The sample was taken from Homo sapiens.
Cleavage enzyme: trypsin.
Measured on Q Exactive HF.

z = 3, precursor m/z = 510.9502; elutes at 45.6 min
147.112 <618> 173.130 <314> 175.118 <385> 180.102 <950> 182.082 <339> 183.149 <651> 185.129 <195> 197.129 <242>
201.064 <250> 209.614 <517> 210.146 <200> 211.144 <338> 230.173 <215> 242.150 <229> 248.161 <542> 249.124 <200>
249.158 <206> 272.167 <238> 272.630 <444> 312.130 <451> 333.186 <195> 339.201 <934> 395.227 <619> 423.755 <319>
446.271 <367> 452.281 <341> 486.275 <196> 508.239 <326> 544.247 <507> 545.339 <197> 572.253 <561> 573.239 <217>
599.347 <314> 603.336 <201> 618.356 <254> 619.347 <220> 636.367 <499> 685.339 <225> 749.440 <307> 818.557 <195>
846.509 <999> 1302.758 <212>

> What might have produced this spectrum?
{"LM[+15.9949]SSHLPIQIFTK": "secure, 98%"}

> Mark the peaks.
y1: 147.112
b2-CH4SO: 197.129
y2: 248.161
int SSH: 312.130
int PIQ: 339.201
y3: 395.227
y7^2: 423.755
b5: 572.253
y5-H2O: 618.356
y5-NH3: 619.347
y5: 636.367
b6: 685.339
y7: 846.509

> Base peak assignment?
m/z 846.509 = y7; the last 7 residues (PIQIFTK), charge 1+.

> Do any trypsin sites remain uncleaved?
There are none.

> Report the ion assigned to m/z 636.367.
The ion y5 gives the peak at m/z 636.367; it corresponds to the last 5 residues (QIFTK), charge 1+.